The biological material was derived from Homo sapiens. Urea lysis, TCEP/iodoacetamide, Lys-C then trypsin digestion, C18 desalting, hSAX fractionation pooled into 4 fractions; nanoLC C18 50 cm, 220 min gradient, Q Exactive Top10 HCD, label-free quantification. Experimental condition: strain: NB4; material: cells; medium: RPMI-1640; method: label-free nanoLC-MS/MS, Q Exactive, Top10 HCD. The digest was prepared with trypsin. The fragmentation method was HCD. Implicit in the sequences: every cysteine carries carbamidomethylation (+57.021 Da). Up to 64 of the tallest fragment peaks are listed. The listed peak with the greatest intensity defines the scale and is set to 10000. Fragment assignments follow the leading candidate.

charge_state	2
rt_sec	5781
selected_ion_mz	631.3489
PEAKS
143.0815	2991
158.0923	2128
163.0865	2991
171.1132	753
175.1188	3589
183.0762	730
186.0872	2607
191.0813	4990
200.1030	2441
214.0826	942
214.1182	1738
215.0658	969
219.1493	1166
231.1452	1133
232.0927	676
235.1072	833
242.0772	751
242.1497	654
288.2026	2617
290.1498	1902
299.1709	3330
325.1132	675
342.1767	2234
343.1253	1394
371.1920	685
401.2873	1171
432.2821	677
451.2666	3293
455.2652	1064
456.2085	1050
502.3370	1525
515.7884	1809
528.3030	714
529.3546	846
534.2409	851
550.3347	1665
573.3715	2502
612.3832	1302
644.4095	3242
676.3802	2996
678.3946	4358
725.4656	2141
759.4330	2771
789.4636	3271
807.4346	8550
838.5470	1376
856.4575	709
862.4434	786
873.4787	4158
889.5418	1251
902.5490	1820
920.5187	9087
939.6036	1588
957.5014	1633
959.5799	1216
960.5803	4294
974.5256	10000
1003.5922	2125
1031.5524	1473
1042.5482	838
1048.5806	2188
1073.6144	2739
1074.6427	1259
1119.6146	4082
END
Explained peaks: {"b1": 143.0815, "y1-NH3": 158.0923, "y1": 175.1188, "b2": 214.1182, "y2": 288.2026, "b3": 342.1767, "internal-QLE": 371.1920, "y3": 451.2666, "b4": 455.2652, "y8-H2O²⁺": 515.7884, "y4": 550.3347, "y5": 678.3946, "y6": 807.4346, "y7": 920.5187, "y8-NH3": 1031.5524, "y8": 1048.5806, "y9": 1119.6146}
Potential peptides:
1. (carb)-VAQLEQVYIR, 99%
Modifications: carbamylation on the N-terminus | Calculated mass: 1260.6826 Da | Protein match: Small nuclear ribonucleoprotein Sm D3 (SNRPD3, P62318) | Position in protein: 55-64 | Organism: Homo sapiens | Neutral mass: 1260.683 Da | Order not fixed by the main ion series: none